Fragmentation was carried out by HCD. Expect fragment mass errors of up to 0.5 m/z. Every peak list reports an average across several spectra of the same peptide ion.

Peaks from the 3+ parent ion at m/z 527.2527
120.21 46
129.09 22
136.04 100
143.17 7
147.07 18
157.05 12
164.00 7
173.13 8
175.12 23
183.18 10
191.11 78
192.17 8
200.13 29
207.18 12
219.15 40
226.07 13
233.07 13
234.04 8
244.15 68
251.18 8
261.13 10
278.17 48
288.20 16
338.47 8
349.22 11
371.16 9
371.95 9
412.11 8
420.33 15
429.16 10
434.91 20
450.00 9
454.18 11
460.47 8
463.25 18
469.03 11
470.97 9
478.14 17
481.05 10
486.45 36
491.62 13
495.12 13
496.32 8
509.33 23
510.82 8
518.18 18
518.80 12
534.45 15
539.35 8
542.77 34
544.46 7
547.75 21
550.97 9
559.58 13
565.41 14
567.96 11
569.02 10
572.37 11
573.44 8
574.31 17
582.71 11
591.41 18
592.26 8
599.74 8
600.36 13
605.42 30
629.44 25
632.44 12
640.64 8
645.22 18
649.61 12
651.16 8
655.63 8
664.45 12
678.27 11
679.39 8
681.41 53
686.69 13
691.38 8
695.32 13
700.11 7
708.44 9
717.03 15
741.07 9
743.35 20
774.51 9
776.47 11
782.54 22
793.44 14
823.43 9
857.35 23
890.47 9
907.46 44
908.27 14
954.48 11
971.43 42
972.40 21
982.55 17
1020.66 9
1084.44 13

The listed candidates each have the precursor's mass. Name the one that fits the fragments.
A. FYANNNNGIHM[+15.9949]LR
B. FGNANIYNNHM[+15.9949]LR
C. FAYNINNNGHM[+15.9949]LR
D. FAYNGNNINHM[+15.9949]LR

Option C: FAYNINNNGHM[+15.9949]LR.

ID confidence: very strong, 99%
Peak labels: 120.21 -> Imm-F | 136.04 -> Imm-Y | 157.05 -> y1-H2O | 175.12 -> y1 | 191.11 -> a2 | 219.15 -> b2 | 288.20 -> y2 | 429.16 -> y7^2+ | 486.45 -> y8^2+ | 542.77 -> y9^2+ | 572.37 -> y4 | 599.74 -> y10^2+ | 629.44 -> y5 | 681.41 -> y11^2+ | 717.03 -> y12^2+ | 743.35 -> y6 | 857.35 -> y7 | 971.43 -> y8 | 972.40 -> y8 isotope | 1084.44 -> y9